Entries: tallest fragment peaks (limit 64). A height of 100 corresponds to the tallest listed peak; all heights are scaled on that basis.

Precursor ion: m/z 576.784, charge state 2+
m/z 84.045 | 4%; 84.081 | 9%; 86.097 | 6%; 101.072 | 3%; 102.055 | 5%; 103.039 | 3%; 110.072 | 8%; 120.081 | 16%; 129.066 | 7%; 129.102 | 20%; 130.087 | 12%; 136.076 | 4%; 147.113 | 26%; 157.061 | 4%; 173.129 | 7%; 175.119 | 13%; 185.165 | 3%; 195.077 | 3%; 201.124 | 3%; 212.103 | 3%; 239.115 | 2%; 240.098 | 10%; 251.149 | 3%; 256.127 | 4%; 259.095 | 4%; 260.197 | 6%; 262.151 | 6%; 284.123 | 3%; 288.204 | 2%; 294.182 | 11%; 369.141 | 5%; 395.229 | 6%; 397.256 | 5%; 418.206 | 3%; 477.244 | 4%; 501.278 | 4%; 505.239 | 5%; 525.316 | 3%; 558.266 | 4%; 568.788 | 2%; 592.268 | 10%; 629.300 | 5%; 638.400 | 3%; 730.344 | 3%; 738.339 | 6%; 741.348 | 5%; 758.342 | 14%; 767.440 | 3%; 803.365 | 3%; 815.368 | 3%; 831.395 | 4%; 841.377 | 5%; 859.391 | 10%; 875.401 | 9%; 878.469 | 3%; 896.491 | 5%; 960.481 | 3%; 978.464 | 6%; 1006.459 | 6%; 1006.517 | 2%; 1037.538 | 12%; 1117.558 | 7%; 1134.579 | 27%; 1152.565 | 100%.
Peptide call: DRNTAAETFK
Certainty: 0.99
Mods: none
Monoisotopic mass: 1151.5571 Da
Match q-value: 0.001
Peptide ends: one end was not made by the enzyme
Residues the ladder does not order: R2-A5
Annotated peaks: 147.113 -> y1+; 294.182 -> y2+; 395.229 -> y3+; 1037.538 -> y9+; 558.266 -> b5+; 629.300 -> b6+; 758.342 -> b7+; 859.391 -> b8+; 1006.459 -> b9+; 129.102 -> y1-H2O+; 130.087 -> y1-NH3+; 841.377 -> b8-H2O+; 730.344 -> a7+; 831.395 -> a8+; 978.464 -> a9+; 1152.565 -> parent+; 84.045 -> immonium E-H2O; 84.081 -> immonium K-NH3; 102.055 -> immonium E; 120.081 -> immonium F

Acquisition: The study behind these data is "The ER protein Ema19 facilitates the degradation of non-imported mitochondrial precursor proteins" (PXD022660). The study covers Chlamydomonas reinhardtii and Saccharomyces cerevisiae. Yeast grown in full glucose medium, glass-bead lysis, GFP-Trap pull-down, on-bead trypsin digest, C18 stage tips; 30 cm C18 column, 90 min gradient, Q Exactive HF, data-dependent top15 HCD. Conditions of this sample: material: cell lysate; medium: full medium with 2% glucose; extract: GFP-Trap co-immunoprecipitation, on-bead tryptic digest. Protein cleavage by trypsin. Recorded on Q Exactive HF. Processing: isotope clusters collapsed and converted to charge 1; other peaks left as measured.